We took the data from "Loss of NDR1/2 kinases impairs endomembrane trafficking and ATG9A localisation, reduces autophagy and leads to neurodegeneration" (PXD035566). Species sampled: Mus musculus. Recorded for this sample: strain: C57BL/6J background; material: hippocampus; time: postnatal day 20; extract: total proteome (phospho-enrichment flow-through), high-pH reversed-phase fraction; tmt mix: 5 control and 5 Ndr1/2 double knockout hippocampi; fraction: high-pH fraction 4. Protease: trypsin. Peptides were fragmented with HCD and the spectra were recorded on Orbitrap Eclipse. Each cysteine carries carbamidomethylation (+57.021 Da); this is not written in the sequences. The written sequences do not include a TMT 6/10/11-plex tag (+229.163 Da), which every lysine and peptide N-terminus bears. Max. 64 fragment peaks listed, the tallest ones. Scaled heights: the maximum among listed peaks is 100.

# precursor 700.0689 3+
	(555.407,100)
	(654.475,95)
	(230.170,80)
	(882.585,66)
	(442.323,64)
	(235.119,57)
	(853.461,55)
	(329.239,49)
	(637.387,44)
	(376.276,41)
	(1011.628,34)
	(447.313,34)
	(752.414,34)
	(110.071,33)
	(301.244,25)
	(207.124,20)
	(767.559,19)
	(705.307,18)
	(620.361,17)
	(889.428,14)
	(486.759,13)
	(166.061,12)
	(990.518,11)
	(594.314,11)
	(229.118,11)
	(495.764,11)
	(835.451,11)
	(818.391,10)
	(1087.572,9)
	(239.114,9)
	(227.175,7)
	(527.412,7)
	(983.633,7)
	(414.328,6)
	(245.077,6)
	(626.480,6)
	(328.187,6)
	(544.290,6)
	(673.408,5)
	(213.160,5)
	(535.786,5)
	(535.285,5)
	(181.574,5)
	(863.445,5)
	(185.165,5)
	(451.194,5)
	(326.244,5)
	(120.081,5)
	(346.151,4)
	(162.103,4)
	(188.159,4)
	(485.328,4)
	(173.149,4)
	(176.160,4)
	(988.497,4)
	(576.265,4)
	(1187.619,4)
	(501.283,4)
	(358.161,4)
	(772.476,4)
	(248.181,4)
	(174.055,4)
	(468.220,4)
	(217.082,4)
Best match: VLLVIDEPHTDW[+3.9949]AK (90%)
PTMs: oxidation to kynurenine on W12; Monoisotopic mass: 2097.1876 Da; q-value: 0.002; Taxon: Mus musculus; Measured neutral mass: 2097.185 Da; Order taken from the database: none
Peak annotations: 376.276 = y1 +K | 447.313 = y2 +A | 637.387 = y3 +W[+3.9949] | 752.414 = y4 +D | 853.461 = y5 +T | 990.518 = y6 +H | 495.764 = y6++ | 1087.572 = y7 +P | 544.290 = y7++ | 329.239 = b1 +V | 442.323 = b2 +L | 555.407 = b3 +L | 654.475 = b4 +V | 767.559 = b5 +I | 882.585 = b6 +D | 1011.628 = b7 +E | 620.361 = y3-NH3 | 835.451 = y5-H2O | 486.759 = y6-H2O++ | 535.285 = y7-H2O++ | 301.244 = a1 | 414.328 = a2 | 527.412 = a3 | 626.480 = a4 | 983.633 = a7 | 185.165 = int(LV-CO) | 207.124 = int(PH-CO) | 213.160 = int(LV) | 217.082 = int(TD) | 227.175 = int(LL) | 229.118 = int(ID) | 235.119 = int(PH) | 239.114 = int(HT) | 245.077 = int(DE) | 326.244 = int(LLV) | 328.187 = int(VID) | 358.161 = int(IDE) | 451.194 = int(PHTD) | 110.071 = imm H | 230.170 = tag ion | 535.786 = y7-H2O++ iso1